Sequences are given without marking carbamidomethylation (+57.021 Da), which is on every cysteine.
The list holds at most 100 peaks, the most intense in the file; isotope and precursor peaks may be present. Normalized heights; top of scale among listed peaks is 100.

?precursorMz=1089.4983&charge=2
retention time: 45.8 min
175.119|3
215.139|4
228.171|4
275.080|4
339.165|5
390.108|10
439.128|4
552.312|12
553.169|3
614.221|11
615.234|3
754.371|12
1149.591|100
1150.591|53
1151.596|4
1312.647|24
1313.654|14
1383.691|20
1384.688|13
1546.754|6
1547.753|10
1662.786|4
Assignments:
- y1 +R, 175.119
- y4 +TLY, 552.312
- y6 +SD, 754.371
- y10, 1149.591
- y11 +Y, 1312.647
- y12 +A, 1383.691
- y13 +Y, 1546.754
- b3-H2O, 339.165
- b5-H2O, 614.221
- a2, 215.139
- internal-NC, 275.080
- internal-NCD, 390.108
- internal-CDY, 439.128
- internal-NCDY, 553.169
- y10 isotope, 1150.591
- y10 2nd isotope, 1151.596
- y11 isotope, 1313.654
- y12 isotope, 1384.688
- y13 isotope, 1547.753
Peptide call: EINCDYAYPGQISDTLYR
Chance of being right: 90%
Not ruled out: n/a
Modifications: only the fixed ones; Chemical formula: C95H140N24O33S; Theoretical neutral mass: 2176.9735 Da; Error: +3.9 ppm; Explained intensity: 97%; Backbone bonds with an ion: 7 of 17; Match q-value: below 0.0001; Source protein: Stalk cross-band protein StpB (stpB, A0A0H3CAY8); Protein positions: 91-108; Protein's organism: Caulobacter vibrioides; Order taken from the database: E1-D5, P9-I12, S13-D14, T15-Y17

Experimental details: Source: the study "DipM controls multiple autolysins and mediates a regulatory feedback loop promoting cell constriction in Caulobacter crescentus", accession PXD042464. Sample species: Caulobacter vibrioides. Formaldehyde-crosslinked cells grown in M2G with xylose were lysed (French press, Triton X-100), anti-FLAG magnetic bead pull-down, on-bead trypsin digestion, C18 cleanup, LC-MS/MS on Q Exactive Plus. The sample: strain: NA1000 derivative; material: cells; extract: anti-FLAG co-immunoprecipitation after formaldehyde crosslinking. Enzyme used for proteolysis: trypsin. The fragmentation method was HCD, and the measurements were made on Q Exactive Plus.